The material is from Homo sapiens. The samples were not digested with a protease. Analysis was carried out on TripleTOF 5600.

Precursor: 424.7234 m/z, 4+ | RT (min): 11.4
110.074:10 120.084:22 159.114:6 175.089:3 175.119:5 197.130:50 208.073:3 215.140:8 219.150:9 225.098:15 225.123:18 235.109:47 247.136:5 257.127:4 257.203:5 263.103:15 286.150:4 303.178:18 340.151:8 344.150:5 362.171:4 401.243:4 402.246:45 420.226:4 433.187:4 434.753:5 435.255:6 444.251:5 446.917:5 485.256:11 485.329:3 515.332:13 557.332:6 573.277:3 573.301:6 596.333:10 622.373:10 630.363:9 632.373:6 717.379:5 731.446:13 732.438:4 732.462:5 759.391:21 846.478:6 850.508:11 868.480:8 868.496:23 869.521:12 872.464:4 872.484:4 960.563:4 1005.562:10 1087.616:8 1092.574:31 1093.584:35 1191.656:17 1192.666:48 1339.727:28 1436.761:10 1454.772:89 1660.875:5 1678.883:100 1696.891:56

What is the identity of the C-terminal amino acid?
That is aspartate (D).

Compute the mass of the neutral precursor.
Subtract 1.00728 from the m/z and multiply the result by 4: 1694.864 Da.

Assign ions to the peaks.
{"y5": 632.373, "y6": 731.446, "y7": 868.496, "y7++": 434.753, "y8": 1005.562, "y9": 1092.574, "y10": 1191.656, "y10++": 596.333, "y11+++": 446.917, "y12+++": 485.256, "y7-H2O": 850.508, "b2-H2O": 225.123, "b3-H2O": 340.151, "a2": 215.140, "precursor-H2O++++": 420.226, "int DFV": 362.171, "imm H": 110.074, "y6 iso1": 732.438, "y6 iso1": 732.462, "y9 iso1": 1093.584}

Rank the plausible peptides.
ELDFVSHHVRTKLD (99%)

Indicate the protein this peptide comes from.
Nucleobindin-1 (NUCB1, Q02818), residues 88 to 101.

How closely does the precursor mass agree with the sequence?
Calc. m/z 424.7258, error -5.6 ppm.

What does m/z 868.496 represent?
Peak at m/z 868.496, assigned y7: the last 7 residues (HVRTKLD), charge 1+.